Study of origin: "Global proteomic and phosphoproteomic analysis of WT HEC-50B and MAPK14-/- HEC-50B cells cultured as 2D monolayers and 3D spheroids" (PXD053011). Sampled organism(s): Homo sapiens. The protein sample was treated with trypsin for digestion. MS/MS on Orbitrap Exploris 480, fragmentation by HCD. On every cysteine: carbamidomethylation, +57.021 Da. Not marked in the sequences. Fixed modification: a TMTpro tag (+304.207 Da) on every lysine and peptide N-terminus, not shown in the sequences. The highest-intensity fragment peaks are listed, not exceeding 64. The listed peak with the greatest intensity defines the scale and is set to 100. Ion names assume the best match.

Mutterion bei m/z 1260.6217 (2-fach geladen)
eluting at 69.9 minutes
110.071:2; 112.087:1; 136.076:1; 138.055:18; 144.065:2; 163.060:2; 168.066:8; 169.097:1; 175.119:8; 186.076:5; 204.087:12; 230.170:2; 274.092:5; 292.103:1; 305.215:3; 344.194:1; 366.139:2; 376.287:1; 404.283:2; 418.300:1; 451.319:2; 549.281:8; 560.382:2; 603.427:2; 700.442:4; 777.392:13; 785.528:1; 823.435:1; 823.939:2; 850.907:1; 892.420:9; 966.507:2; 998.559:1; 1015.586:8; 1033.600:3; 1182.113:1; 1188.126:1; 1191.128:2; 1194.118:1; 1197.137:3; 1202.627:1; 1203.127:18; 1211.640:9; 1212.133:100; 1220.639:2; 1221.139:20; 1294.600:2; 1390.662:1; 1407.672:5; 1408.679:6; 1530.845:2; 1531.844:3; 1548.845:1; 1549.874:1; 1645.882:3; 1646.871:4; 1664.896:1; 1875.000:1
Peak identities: 175.119 -> y(1)+ +R; 549.281 -> y(5)+; 777.392 -> y(7)+ +VE; 892.420 -> y(8)+ +D; 1294.600 -> y(12)+; 1407.672 -> y(13)+ +L; 404.283 -> b(1)+ +V; 560.382 -> b(2)+ +R; 344.194 -> y(3)-NH3+; 1390.662 -> y(13)-NH3+; 700.442 -> b(4)-H3PO4+; 1015.586 -> b(7)-H3PO4+; 1530.845 -> b(12)-H3PO4+; 1645.882 -> b(13)-H3PO4+; 823.435 -> b(13)-H3PO4++; 376.287 -> a(1)+; 603.427 -> a(3)+; 1211.640 -> parent-H3PO4++; 112.087 -> R-NH3 immonium; 305.215 -> tag ion; 823.939 -> b(13)-H3PO4++ M+1; 1408.679 -> y(13)+ M+1; 1531.844 -> b(12)-H3PO4+ M+1; 1646.871 -> b(13)-H3PO4+ M+1
Ranking:
1) VRAS[Phospho]LSDLSSLDDVEGMSVR, favoured
2) VRASLS[Phospho]DLSSLDDVEGMSVR, outside chance
Neutral mass: 2519.229 Da